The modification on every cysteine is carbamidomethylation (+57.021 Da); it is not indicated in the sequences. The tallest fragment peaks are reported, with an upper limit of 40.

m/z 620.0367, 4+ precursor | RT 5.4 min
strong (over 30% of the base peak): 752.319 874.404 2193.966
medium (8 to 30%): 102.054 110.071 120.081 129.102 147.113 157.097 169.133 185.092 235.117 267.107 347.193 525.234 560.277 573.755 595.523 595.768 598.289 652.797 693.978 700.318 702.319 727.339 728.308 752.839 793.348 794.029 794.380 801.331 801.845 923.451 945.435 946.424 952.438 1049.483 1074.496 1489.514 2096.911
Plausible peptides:
  VPSPHETKPDEDAEAFENHAEK 99%
Modifications: none
Formula: C106H157N29O40
Theoretical neutral mass: 2476.1143 Da
Mass error: +1.4 ppm
Intensity explained: 66%
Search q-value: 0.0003
Order taken from the database: P2-S3, H5-K8, P9-A13, N18-H19, A20-E21
Fragment annotation: 2193.966 is y19, 874.404 is y7, 2096.911 is y18, 129.102 is y1-H2O, 120.081 is Imm-F, 945.435 is y8, 727.339 is y6, 110.071 is Imm-H, 598.289 is y5, 793.348 is y21+++, 347.193 is y3, 235.117 is PH internal, 185.092 is PS internal, 157.097 is PS-CO internal, 147.113 is y1, 169.133 is a2, 102.054 is Imm-E, 801.331 is y14++, 1074.496 is y9, 702.319 is b13++, 267.107 is HE internal

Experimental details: Digestion: trypsin. Data were collected on Orbitrap Fusion Lumos.